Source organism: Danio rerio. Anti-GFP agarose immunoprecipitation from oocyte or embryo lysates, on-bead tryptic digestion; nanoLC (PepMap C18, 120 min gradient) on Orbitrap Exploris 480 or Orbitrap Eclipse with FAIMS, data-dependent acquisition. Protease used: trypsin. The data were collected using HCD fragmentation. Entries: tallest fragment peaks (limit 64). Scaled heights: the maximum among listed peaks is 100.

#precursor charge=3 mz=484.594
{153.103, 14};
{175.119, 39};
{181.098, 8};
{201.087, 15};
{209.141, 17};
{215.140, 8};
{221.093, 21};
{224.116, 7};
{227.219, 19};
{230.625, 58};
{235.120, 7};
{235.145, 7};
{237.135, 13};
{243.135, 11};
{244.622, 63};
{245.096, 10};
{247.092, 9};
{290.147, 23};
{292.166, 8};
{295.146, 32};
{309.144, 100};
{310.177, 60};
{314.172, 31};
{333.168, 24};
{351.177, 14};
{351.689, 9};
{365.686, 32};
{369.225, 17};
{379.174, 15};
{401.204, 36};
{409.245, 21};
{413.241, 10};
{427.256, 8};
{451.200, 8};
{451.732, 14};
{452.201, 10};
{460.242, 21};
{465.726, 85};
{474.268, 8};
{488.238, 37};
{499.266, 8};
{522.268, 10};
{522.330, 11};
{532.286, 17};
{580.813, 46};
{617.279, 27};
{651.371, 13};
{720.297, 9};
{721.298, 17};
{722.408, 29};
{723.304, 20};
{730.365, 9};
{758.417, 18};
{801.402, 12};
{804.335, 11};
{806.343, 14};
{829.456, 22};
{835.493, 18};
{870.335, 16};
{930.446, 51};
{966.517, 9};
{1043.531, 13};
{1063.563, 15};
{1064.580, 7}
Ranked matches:
1. HVNHELAEIVYK 99%
Mods: none; Elemental formula: C66H102N18O19; Explained intensity: 59%; Bond coverage: 9 of 11; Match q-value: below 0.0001; Measured neutral mass: 1450.760 Da; Order not shown by the fragments: H1-V2, Y11-K12
Peaks accounted for: 201.087 -> int(AE); 209.141 -> a2; 215.140 -> int(EL-CO); 237.135 -> b2; 243.135 -> int(EL); 244.622 -> b4++; 292.166 -> y2-H2O; 309.144 -> b5++; 310.177 -> y2; 314.172 -> int(ELA); 333.168 -> b3-H2O; 351.177 -> b3; 365.686 -> b6++; 401.204 -> b7++; 409.245 -> y3; 413.241 -> int(AEIV); 427.256 -> int(LAEI); 460.242 -> a4; 465.726 -> b8++; 488.238 -> b4; 522.268 -> b9++; 522.330 -> y4; 617.279 -> b5; 651.371 -> y5; 722.408 -> y6; 730.365 -> b6; 801.402 -> b7; 835.493 -> y7; 930.446 -> b8; 1043.531 -> b9